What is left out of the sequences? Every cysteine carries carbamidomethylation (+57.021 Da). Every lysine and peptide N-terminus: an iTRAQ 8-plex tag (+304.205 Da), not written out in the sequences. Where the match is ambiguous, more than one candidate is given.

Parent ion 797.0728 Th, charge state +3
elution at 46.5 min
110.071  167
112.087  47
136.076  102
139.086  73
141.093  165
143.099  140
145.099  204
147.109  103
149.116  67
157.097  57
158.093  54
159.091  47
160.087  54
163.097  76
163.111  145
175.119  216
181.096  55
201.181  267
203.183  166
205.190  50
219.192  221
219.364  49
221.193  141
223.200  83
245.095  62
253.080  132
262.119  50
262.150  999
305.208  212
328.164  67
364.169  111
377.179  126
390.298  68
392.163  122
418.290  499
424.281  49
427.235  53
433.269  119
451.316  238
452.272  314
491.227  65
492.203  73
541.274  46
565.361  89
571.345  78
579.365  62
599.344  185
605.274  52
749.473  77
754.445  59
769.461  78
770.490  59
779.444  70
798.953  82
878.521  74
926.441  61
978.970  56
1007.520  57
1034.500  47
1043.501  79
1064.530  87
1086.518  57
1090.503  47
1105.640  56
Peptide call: QGYFMRPTIITGLDDN[Deamidated]SR (fair, 65%)
Precursor neutral mass: 2388.197 Da
Ion assignments:
immonium R-17 112.087
immonium Y 136.076
y1-17 158.093
y1 175.119
y2 262.150
y3 377.179
b1 433.269
y4 492.203
y17^2 978.970
b16^2 1064.530

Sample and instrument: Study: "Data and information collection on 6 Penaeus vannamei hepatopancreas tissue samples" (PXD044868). Sample source (organism): Penaeus vannamei. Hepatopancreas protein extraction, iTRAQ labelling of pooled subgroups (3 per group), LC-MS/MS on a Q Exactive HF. Conditions of this sample: material: hepatopancreas; treatment: white spot syndrome virus infection; time: 12 h post infection. Protease: trypsin. Note that the instrument was Q Exactive HF.